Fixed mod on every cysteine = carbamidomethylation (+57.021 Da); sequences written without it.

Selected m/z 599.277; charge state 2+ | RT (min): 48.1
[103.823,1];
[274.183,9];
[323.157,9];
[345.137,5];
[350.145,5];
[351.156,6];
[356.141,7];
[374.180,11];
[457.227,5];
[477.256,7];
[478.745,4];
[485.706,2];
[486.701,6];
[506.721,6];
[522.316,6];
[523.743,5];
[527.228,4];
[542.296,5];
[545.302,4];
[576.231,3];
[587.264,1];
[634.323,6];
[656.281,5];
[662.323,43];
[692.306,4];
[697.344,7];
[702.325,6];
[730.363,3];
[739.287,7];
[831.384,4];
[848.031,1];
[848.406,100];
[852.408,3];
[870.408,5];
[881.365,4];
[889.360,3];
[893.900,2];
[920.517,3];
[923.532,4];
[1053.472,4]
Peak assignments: 274.183 y2 +VR, 662.323 y5 +WSD, 848.406 y6 +W, 350.145 b2 +YW, 323.157 y5-NH3^2, 831.384 y6-NH3
Top hit: YWWWSDVR (90%)
Mods: none
Formula: C60H72N14O13
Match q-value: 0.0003
Source protein: TonB-dependent outer membrane channel HutA (hutA, A0A0H3CA06)
Location: 699-706
Taxon: Caulobacter vibrioides
Observed mass: 1196.539 Da
Order not shown by the fragments: Y1-W2, W4-D6, V7-R8

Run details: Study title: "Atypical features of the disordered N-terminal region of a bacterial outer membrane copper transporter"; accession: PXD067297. This sample is of Caulobacter vibrioides NA1000 origin. The sample: strain: NA1000; medium: PYE. For digestion, trypsin was used. What were the spectra measured on? timsTOF Pro.